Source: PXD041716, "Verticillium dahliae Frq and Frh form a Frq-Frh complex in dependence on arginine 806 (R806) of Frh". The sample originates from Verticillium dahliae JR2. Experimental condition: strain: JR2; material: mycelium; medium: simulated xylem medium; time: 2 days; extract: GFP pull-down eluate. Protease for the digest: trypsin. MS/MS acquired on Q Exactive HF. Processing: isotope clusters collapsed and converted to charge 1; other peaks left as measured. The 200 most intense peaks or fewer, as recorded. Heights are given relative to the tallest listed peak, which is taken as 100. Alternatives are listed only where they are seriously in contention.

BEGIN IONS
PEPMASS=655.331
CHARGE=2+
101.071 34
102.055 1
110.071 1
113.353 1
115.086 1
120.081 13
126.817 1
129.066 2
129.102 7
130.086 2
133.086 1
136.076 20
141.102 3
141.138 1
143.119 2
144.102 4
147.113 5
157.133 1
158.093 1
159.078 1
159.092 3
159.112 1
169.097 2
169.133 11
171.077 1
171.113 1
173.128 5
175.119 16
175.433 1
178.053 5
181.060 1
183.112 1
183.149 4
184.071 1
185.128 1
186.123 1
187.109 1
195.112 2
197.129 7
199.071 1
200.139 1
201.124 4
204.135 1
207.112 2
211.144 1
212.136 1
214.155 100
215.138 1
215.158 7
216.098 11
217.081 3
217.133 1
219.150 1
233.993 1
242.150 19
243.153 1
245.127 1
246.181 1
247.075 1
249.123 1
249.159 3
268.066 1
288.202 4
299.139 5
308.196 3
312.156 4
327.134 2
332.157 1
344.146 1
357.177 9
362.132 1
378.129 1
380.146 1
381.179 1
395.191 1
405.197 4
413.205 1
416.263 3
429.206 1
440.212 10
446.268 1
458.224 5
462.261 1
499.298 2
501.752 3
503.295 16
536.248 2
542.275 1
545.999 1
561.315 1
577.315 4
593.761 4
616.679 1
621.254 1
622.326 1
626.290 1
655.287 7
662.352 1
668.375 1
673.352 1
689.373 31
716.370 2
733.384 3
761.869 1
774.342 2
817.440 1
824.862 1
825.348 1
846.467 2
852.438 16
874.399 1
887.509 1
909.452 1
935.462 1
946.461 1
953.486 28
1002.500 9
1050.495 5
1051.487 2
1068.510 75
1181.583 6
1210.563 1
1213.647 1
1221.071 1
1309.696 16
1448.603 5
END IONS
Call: [+57.0215]-ALDTYWSQLR
Match probability: 0.80
Runners-up: something else (0.20)
Assignments:
101.071 → a1
129.066 → b1
136.076 → Imm-Y
158.093 → y1-NH3
159.092 → Imm-W
175.119 → y1
199.071 → internal DT-H2O
214.155 → a2
215.158 → a2 iso1
216.098 → internal SQ
217.081 → internal DT
242.150 → b2
243.153 → b2 iso1
288.202 → y2
357.177 → b3
362.132 → internal DTY-H2O
380.146 → internal DTY
416.263 → y3
440.212 → b4-H2O
458.224 → b4
503.295 → y4
689.373 → y5
852.438 → y6
953.486 → y7
1050.495 → y8-H2O
1068.510 → y8